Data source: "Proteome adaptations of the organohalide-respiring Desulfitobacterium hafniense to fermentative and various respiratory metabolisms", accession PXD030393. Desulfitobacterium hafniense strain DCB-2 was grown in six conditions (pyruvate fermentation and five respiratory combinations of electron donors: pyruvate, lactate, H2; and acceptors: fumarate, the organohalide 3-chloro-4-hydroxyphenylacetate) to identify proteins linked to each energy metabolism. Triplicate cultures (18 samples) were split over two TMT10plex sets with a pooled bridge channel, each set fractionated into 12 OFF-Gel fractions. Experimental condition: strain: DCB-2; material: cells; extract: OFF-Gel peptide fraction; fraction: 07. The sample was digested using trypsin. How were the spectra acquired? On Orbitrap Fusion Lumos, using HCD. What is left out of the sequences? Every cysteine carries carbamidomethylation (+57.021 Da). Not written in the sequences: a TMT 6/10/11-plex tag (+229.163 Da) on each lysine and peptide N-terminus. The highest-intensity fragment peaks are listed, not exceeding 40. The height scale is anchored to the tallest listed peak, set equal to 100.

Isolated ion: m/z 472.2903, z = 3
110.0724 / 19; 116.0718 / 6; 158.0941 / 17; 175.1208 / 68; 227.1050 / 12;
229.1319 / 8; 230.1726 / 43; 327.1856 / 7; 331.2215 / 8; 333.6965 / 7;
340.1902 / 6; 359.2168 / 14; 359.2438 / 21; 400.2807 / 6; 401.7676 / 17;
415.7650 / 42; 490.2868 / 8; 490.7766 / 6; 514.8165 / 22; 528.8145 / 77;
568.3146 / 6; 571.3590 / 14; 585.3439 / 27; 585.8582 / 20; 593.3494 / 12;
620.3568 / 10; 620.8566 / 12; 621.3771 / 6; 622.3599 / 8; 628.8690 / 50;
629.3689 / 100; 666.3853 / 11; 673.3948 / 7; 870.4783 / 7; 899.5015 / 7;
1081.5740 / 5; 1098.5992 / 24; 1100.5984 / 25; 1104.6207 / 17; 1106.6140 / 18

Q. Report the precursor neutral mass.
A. 1413.849 Da, i.e. (m/z − 1.00728) × 3.

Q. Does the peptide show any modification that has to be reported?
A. Modifications to report: none.

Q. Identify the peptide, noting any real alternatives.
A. ENKPELAR (0.98)

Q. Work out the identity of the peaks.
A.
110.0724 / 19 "unassigned"; 116.0718 / 6 "unassigned"; 158.0941 / 17 "y1-NH3"; 175.1208 / 68 "y1"; 227.1050 / 12 "unassigned";
229.1319 / 8 "y2-NH3"; 230.1726 / 43 "tag ion"; 327.1856 / 7 "unassigned"; 331.2215 / 8 "a1"; 333.6965 / 7 "unassigned";
340.1902 / 6 "internal-PEL"; 359.2168 / 14 "b1"; 359.2438 / 21 "y3"; 400.2807 / 6 "unassigned"; 401.7676 / 17 "unassigned";
415.7650 / 42 "b3²⁺"; 490.2868 / 8 "unassigned"; 490.7766 / 6 "unassigned"; 514.8165 / 22 "unassigned"; 528.8145 / 77 "b5²⁺";
568.3146 / 6 "y5-NH3"; 571.3590 / 14 "unassigned"; 585.3439 / 27 "y5"; 585.8582 / 20 "unassigned"; 593.3494 / 12 "unassigned";
620.3568 / 10 "unassigned"; 620.8566 / 12 "unassigned"; 621.3771 / 6 "unassigned"; 622.3599 / 8 "unassigned"; 628.8690 / 50 "unassigned";
629.3689 / 100 "unassigned"; 666.3853 / 11 "unassigned"; 673.3948 / 7 "unassigned"; 870.4783 / 7 "unassigned"; 899.5015 / 7 "unassigned";
1081.5740 / 5 "unassigned"; 1098.5992 / 24 "unassigned"; 1100.5984 / 25 "unassigned"; 1104.6207 / 17 "unassigned"; 1106.6140 / 18 "unassigned"

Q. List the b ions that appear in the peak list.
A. b1, b3 and b5.

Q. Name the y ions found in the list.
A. y1, y3 and y5.

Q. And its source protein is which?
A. Methyl-accepting chemotaxis sensory transducer (Dhaf_2177, B8FSK0), residues 445 to 452.

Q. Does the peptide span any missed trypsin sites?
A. No site was missed.